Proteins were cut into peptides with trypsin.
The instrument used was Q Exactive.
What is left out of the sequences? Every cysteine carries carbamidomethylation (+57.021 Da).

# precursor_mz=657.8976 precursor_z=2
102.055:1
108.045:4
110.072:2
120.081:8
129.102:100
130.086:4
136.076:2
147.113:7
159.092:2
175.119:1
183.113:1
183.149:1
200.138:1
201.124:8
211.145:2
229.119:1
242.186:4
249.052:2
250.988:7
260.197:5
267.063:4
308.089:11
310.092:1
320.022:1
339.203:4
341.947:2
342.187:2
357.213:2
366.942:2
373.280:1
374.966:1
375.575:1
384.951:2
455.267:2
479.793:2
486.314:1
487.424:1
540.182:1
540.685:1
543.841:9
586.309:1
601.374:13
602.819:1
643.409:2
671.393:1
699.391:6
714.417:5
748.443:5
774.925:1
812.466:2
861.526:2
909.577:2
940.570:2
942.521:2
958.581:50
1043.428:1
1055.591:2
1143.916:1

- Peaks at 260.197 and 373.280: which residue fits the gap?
  Gap: 113.083 | Match: leucine or isoleucine (L/I) | Residue mass: 113.084

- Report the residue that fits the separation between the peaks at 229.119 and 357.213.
  Here the gap is 128.094, a match for lysine (K) with its residue mass of 128.095.

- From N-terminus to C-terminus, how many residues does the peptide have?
  11 residues.

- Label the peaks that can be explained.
  F immonium: 120.081
y1-18: 129.102
y1-17: 130.086
y1: 147.113
PL-28 internal: 183.149
a2: 201.124
PL internal: 211.145
b2: 229.119
y2-18: 242.186
y2: 260.197
b3-18: 339.203
PML internal: 342.187
b3: 357.213
y3: 373.280
PLFP internal: 455.267
y8^2: 479.793
y4-18: 486.314
y9^2: 543.841
PLFPM internal: 586.309
y5: 601.374
PLFPML internal: 699.391
b6: 714.417
y6: 748.443
y7: 861.526
b8: 942.521
y8: 958.581
b9: 1055.591

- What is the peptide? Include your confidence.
  1) N[Deamidated]LKPLFPMLLK (99%)

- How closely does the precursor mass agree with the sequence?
  Theoretical m/z 657.8963; mass error +1.9 ppm.

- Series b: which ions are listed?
  b2, b3, b6, b8 and b9.

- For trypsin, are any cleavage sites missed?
  It has none.

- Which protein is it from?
  Putative vitellogenin-2 (A0A4D5RGL4, Ixodes scapularis), residues 1258 to 1268; it is shared, with other genes numbering 2.